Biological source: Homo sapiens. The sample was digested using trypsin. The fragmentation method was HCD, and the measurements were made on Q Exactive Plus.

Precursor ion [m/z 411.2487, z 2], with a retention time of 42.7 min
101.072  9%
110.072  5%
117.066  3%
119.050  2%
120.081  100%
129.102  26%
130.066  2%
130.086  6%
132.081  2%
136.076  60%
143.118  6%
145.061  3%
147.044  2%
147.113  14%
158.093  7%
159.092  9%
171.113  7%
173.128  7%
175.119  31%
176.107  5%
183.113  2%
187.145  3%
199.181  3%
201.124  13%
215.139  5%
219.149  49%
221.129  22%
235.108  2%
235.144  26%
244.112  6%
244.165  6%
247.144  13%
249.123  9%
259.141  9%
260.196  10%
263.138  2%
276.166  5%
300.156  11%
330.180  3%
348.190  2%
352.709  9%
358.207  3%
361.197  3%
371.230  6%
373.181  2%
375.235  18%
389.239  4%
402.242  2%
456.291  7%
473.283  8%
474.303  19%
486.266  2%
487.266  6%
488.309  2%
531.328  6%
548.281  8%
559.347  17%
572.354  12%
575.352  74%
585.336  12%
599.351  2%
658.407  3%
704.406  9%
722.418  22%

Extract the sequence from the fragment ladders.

Precursor m/z = 411.2487, charge = 2+, neutral mass = 820.483 Da.

y fragments, read from the C-terminus, starting with one water and one proton (19.018):
y1 175.119: +156.101 = R
y2 276.166: +101.047 = T
y3 375.235: +99.069 = V
y4 474.303: +99.068 = V
y5 575.352: +101.049 = T
y6 722.418: +147.066 = F
Last y ion to MH+: 99.07 = V

b-ion series, N-terminus onward, starting at 1.007 (a proton):
b2 247.144: +246.137 = a mass that would fit F + V
b3 348.190: +101.046 = T

Peptide: VFTVVTR | calculated mass: 820.481 Da.

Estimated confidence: secure, 99%
Ion assignments:
ion	m/z
y1 +R	175.12
y2 +T	276.17
y3 +V	375.24
y4 +V	474.30
y5 +T	575.35
y6 +F	722.42
b2 +VF	247.14
b3 +T	348.19
y1-NH3	158.09
y2-NH3	259.14
y3-NH3	358.21
y4-H2O	456.29
y6-H2O	704.41
y6-H2O^2+	352.71
b3-H2O	330.18
a2	219.15
parent-H2O^2+	402.24
int(TV-CO)	173.13
int(TV-H2O)	183.11
int(TV)	201.12
int(FT-CO)	221.13
int(FT)	249.12
F immonium	120.08